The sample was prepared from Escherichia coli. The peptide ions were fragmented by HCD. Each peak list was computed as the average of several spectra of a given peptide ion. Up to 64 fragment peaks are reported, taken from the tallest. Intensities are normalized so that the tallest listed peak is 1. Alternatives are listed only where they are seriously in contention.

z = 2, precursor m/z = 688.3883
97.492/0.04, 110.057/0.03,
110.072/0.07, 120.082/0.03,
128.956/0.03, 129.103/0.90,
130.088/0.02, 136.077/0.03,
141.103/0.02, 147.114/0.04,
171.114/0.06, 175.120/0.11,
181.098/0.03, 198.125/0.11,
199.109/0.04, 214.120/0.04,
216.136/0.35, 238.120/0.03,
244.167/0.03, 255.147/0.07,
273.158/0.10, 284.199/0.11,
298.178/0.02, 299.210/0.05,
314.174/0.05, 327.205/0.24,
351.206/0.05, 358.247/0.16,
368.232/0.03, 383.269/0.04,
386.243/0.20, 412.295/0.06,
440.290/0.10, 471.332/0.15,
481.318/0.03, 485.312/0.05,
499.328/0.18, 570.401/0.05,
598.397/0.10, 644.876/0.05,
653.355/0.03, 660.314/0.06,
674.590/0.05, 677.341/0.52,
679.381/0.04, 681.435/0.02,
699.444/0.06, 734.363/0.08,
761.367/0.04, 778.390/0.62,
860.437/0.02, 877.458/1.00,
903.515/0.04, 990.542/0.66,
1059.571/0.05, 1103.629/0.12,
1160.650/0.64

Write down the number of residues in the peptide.
It has 12 residues.

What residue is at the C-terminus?
The residue is arginine (R).

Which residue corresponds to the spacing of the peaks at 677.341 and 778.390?
Gap: 101.049 | Match: threonine (T) | Residue mass: 101.048

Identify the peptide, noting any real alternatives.
SKGLIVTPYQNR (confidence 99%)

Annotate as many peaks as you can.
- 136.077: imm(Y)
- 171.114: internal GL
- 175.120: y1
- 198.125: b2-H2O
- 199.109: b2-NH3
- 216.136: b2
- 255.147: b3-H2O
- 273.158: b3
- 284.199: internal GLI
- 298.178: internal VTP
- 299.210: internal KGL
- 358.247: a4
- 368.232: b4-H2O
- 383.269: internal GLIV
- 386.243: b4
- 412.295: internal KGLI
- 471.332: a5
- 481.318: b5-H2O
- 499.328: b5
- 570.401: a6
- 598.397: b6
- 644.876: y11(2+)
- 660.314: y5-NH3
- 677.341: y5
- 681.435: b7-H2O
- 699.444: b7
- 761.367: y6-NH3
- 778.390: y6
- 860.437: y7-NH3
- 877.458: y7
- 990.542: y8
- 1103.629: y9
- 1160.650: y10